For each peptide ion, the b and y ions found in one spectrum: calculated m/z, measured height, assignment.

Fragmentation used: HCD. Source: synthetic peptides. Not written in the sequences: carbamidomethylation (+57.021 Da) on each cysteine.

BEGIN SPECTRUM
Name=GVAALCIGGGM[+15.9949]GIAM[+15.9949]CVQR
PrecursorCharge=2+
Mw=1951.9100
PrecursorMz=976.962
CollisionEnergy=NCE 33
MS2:
157.10 | 26.4 b2; 175.12 | 59.8 y1; 228.13 | 100.0 b3; 299.17 | 70.9 b4; 303.18 | 25.4 y2; 402.25 | 11.0 y3; 412.26 | 31.7 b5; 742.39 | 4.4 b8; 950.45 | 5.8 y8; 1154.51 | 4.4 y10;
1211.53 | 10.1 y11; 1268.55 | 13.1 y12
END SPECTRUM

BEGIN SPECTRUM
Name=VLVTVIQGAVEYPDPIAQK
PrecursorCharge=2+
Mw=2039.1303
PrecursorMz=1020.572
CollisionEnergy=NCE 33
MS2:
147.11 | 6.2 y1; 213.16 | 40.4 b2; 275.17 | 7.2 y2; 312.23 | 14.5 b3; 346.21 | 25.2 y3; 413.28 | 34.4 b4; 459.29 | 2.3 y4; 512.34 | 15.1 b5; 556.35 | 100.0 y5; 625.43 | 3.1 b6;
671.37 | 2.5 y6; 753.49 | 2.1 b7; 768.43 | 52.8 y7; 810.51 | 2.3 b8; 881.55 | 3.4 b9; 931.49 | 25.5 y8; 980.61 | 1.5 b10; 1060.53 | 17.9 y9; 1109.66 | 1.1 b11; 1159.60 | 13.5 y10;
1230.64 | 8.1 y11; 1287.66 | 31.0 y12; 1415.72 | 8.3 y13; 1528.80 | 13.4 y14; 1627.87 | 1.7 y15; 1728.92 | 1.6 y16
END SPECTRUM

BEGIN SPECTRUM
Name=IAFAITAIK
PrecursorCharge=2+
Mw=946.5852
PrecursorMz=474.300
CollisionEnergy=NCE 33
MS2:
147.11 | 31.2 y1; 185.13 | 77.4 b2; 260.20 | 22.9 y2; 331.23 | 27.5 y3; 332.20 | 16.2 b3; 382.24 | 4.4 y7^2; 403.23 | 8.3 b4; 432.28 | 55.0 y4; 516.32 | 1.8 b5; 545.37 | 43.1 y5;
616.40 | 60.6 y6; 617.37 | 3.9 b6; 688.40 | 3.2 b7; 763.47 | 100.0 y7; 834.51 | 63.2 y8
END SPECTRUM

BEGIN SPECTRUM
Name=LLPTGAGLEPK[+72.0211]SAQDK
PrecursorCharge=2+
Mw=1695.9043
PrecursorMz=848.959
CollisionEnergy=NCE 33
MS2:
147.11 | 7.4 y1; 227.18 | 8.0 b2; 262.14 | 8.9 y2; 390.20 | 2.6 y3; 461.24 | 10.5 y4; 548.27 | 21.6 y5; 608.31 | 6.8 y11^2; 610.36 | 2.5 b7; 735.88 | 42.8 y14^2; 748.38 | 4.5 y6;
845.44 | 100.0 y7; 974.48 | 30.5 y8; 1087.56 | 9.0 y9; 1144.58 | 36.8 y10; 1215.62 | 9.6 y11; 1272.64 | 31.2 y12; 1373.69 | 17.7 y13; 1470.74 | 14.0 y14
END SPECTRUM

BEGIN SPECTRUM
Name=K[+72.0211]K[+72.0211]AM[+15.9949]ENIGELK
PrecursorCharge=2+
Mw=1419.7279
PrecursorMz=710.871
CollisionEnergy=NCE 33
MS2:
147.11 | 51.4 y1; 260.20 | 34.1 y2; 401.24 | 58.3 b2; 431.70 | 6.4 b6^2; 446.26 | 46.5 y4; 472.28 | 36.0 b3; 559.34 | 13.7 y5; 610.81 | 5.9 y10^2; 619.31 | 10.9 b4; 673.39 | 18.2 y6;
748.35 | 8.3 b5; 802.43 | 26.2 y7; 862.40 | 11.5 b6; 949.47 | 23.0 y8; 975.48 | 9.7 b7; 1020.50 | 100.0 y9; 1161.55 | 5.0 b9; 1220.62 | 19.8 y10
END SPECTRUM

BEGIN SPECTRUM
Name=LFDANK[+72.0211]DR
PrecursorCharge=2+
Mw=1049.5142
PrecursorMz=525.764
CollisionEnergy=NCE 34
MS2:
175.12 | 11.1 y1; 261.16 | 7.6 b2; 290.15 | 4.6 y2; 302.66 | 0.2 y4^2; 338.17 | 0.3 y5^2; 376.19 | 6.2 b3; 395.69 | 0.2 y6^2; 469.22 | 1.0 y7^2; 490.26 | 5.0 y3; 604.30 | 14.5 y4;
675.34 | 34.4 y5; 790.37 | 100.0 y6; 937.44 | 29.2 y7
END SPECTRUM

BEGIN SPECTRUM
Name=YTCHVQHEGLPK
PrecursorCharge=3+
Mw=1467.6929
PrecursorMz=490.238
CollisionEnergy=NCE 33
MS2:
147.11 | 16.1 y1; 244.17 | 100.0 y2; 265.12 | 9.5 b2; 340.69 | 4.6 y6^2; 357.25 | 2.6 y3; 395.17 | 1.8 b6^2; 414.27 | 15.8 y4; 454.25 | 6.1 y8^2; 463.70 | 6.5 b7^2; 522.78 | 20.9 y9^2;
528.22 | 7.8 b8^2; 543.31 | 10.8 y5; 556.73 | 30.3 b9^2; 562.21 | 5.7 b4; 602.80 | 16.4 y10^2; 613.27 | 7.5 b10^2; 653.32 | 26.7 y11^2; 661.28 | 6.3 b5; 661.80 | 1.4 b11^2; 680.37 | 14.2 y6;
789.33 | 6.2 b6; 808.43 | 11.1 y7; 907.50 | 16.9 y8; 926.39 | 1.9 b7; 1044.56 | 5.4 y9; 1112.46 | 2.7 b9; 1225.54 | 1.7 b10
END SPECTRUM